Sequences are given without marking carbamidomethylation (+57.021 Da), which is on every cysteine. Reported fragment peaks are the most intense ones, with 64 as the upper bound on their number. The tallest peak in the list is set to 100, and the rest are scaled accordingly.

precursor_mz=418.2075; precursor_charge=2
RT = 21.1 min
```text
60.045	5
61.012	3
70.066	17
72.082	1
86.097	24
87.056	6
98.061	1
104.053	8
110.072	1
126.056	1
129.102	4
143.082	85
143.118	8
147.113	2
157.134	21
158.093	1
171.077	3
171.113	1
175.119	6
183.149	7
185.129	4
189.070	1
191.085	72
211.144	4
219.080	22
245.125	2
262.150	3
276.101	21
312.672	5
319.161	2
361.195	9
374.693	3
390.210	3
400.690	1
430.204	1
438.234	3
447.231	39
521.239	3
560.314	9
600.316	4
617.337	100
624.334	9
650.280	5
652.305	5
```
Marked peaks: 175.12 = y1 +R, 262.15 = y2 +S, 390.21 = y3 +Q, 447.23 = y4 +G, 560.31 = y5 +L, 617.34 = y6 +G, 374.69 = y7++ +M, 219.08 = b2 +SM, 276.10 = b3 +G, 158.09 = y1-NH3, 245.13 = y2-NH3, 430.20 = y4-NH3, 600.32 = y6-NH3, 60.05 = a1, 191.09 = a2, 143.12 = GL-CO internal, 171.11 = GL internal, 189.07 = MG internal, 86.10 = immonium L/I, 104.05 = immonium M
Top candidate: SMGLGQSR [very strong, 99%]
Molecular formula: C32H58N12O12S; Theoretical neutral mass: 834.4018 Da; Precursor neutral mass: 834.400 Da

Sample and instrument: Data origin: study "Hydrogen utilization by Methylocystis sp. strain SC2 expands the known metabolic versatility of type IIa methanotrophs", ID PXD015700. The sample is from Methylocystis hydrogenophila. The study tests whether the type IIa methanotroph Methylocystis sp. strain SC2 can use hydrogen together with methane to raise biomass and protein yield. Cultures were grown at different CH4/O2 ratios with or without added H2, and their proteomes were compared by label-free proteomics. The peptides result from digestion with trypsin. MS instrument: Q Exactive.